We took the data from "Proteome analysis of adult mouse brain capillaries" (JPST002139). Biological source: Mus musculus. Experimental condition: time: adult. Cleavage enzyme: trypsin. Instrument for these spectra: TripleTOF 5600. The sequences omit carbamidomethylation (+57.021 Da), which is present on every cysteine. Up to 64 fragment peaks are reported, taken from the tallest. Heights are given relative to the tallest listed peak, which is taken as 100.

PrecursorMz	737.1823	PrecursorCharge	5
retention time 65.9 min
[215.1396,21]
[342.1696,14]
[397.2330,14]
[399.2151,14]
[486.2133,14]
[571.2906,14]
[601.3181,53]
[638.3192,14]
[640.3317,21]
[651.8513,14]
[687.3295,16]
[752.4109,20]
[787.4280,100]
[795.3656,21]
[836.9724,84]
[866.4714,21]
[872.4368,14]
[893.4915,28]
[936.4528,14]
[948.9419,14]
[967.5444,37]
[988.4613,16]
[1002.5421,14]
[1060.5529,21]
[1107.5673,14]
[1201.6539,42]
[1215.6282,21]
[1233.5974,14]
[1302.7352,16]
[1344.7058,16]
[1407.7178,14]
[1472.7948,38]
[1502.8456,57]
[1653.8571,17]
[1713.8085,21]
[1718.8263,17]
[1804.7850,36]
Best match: IESSSPSLANGHTLDLNCLVASLTPHTITWYKR (fairly confident, 90%)
Molecular formula: C162H257N45O51S
Intensity explained: 49%
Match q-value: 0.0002
From protein: Basement membrane-specific heparan sulfate proteoglycan core protein (Hspg2, E9PZ16)
Residues: 2536-2568
Protein's organism: Mus musculus
Measured neutral mass: 3680.875 Da
Peak annotations: 866.4714: y6+, 967.5444: y7+, 1201.6539: y9+, 601.3181: y9++, 651.8513: y10++, 787.4280: y13++, 836.9724: y14++, 893.4915: y15++, 872.4368: b9+, 948.9419: b18++, 486.2133: b5-H2O+, 1718.8263: b17-H2O+, 215.1396: a2+